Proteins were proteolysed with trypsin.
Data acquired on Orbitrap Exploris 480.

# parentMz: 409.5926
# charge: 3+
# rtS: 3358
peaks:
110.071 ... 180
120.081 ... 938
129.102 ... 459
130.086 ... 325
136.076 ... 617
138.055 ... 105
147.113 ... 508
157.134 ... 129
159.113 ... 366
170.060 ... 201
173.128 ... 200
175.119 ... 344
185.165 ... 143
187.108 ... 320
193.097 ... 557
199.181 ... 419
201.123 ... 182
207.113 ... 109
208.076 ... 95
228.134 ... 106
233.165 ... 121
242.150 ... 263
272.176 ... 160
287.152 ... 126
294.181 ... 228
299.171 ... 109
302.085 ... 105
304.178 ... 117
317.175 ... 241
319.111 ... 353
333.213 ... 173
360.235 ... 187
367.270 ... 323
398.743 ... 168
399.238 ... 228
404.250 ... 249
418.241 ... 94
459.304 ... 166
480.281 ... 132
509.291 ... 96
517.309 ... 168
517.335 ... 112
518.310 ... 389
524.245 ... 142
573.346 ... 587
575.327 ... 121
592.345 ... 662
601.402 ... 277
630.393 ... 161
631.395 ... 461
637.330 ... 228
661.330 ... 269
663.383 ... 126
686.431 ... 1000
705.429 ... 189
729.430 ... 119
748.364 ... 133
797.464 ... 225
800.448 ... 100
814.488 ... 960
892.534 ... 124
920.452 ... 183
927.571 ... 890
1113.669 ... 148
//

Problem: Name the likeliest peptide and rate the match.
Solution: LSVLQINVGKR
ID confidence: almost certain

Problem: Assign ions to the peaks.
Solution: a2+ (173.128) | y1+ (175.119) | b2+ (201.123) | y3+ (360.235) | y7-NH3++ (399.238) | y4+ (459.304) | b10-NH3++ (518.310) | y5+ (573.346) | y6+ (686.431) | y7-NH3+ (797.464) | y7+ (814.488) | y8+ (927.571) | y10+ (1113.669)

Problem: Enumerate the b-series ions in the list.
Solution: b2.